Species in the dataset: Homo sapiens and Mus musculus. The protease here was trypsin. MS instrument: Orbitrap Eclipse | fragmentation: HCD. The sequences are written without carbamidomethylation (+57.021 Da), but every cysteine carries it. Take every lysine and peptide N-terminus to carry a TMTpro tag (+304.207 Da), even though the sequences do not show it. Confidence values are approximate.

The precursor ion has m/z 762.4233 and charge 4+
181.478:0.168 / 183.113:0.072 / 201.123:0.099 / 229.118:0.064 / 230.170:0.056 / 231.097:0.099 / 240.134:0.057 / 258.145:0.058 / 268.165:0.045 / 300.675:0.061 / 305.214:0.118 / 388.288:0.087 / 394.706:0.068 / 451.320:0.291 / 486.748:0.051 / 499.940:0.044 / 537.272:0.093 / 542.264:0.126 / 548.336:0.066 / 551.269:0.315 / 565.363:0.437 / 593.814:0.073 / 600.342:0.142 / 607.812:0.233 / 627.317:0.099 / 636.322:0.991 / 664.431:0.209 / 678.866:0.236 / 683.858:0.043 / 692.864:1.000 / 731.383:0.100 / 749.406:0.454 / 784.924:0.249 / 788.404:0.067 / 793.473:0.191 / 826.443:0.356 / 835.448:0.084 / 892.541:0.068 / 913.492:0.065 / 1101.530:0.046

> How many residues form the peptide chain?
It contains 24 residues.

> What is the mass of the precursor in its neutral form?
The expression (m/z − 1.00728) × 4 evaluates to 3045.664 Da.

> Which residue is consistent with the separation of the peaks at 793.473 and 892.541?
The interval measures 99.068 and matches valine (V), residue mass 99.068.

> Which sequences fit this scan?
GTHMGPSEIGLLATVGVTEVEVNK, very high, 99%

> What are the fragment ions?
451.320 = y1 | 565.363 = y2 | 664.431 = y3 | 793.473 = y4 | 892.541 = y5 | 600.342 = b3 | 300.675 = b3++ | 731.383 = b4 | 788.404 = b5 | 394.706 = b5++ | 486.748 = b7++ | 1101.530 = b8 | 551.269 = b8++ | 607.812 = b9++ | 636.322 = b10++ | 692.864 = b11++ | 749.406 = b12++ | 784.924 = b13++ | 835.448 = b14++ | 913.492 = b16++ | 548.336 = y2-NH3 | 542.264 = b8-H2O++ | 627.317 = b10-H2O++ | 683.858 = b11-H2O++ | 826.443 = b14-H2O++ | 183.113 = TV-H2O internal | 201.123 = TV internal | 229.118 = EV internal | 231.097 = TE internal | 240.134 = TVG-H2O internal | 258.145 = TVG internal | 305.214 = intact tag

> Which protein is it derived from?
Gephyrin (GPHN, Q9NQX3, Homo sapiens), residues 474 to 497 (other genes whose proteins hold it: 1).